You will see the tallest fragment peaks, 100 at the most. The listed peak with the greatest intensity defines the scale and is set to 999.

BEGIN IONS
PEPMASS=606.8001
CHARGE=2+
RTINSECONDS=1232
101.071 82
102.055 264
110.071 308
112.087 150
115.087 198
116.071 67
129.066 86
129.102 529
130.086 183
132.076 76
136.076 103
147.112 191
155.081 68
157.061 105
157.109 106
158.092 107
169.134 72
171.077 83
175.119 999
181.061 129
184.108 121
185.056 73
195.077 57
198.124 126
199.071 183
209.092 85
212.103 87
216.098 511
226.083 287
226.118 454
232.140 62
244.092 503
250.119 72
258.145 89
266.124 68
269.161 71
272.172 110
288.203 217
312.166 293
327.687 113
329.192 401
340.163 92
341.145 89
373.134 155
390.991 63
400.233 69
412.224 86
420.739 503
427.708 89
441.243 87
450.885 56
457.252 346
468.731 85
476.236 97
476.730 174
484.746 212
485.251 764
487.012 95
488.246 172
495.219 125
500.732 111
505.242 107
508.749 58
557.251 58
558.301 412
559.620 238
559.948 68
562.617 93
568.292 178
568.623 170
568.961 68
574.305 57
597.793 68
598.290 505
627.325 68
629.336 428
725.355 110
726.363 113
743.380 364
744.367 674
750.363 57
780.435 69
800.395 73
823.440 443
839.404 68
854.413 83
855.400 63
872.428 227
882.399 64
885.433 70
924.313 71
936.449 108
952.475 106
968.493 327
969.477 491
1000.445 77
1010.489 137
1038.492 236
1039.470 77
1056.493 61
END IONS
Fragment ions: y1 (175.119), y2 (232.140), y3 (329.192), y4 (400.233), y5 (457.252), y6 (558.301), y7 (629.336), y8 (743.380), y10 (968.493), y10 2+ (484.746), b2 (244.092), b3 (341.145), y1-H2O (157.109), y1-NH3 (158.092), y3-NH3 (312.166), y9-NH3 (854.413), y9-NH3 2+ (427.708), y10-NH3 2+ (476.236), b2-H2O (226.083), a2 (216.098), GAP internal (226.118), PQN internal (340.163), imm. Q (101.071), imm. E (102.055), imm. R-NH3 (112.087), y10 2+ isotope (485.251)
Peptide candidates:
1. NEPQNATGAPGR via the M+1 peak, probability 0.85
2. other, probability 0.15
Modifications: none
Formula: C48H78N18O19

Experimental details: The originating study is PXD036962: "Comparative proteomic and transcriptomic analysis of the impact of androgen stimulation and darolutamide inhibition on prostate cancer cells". The sample material stems from Homo sapiens. Peptides were generated by digestion with trypsin. The instrument in this experiment was Q Exactive Plus; ions were fragmented by HCD.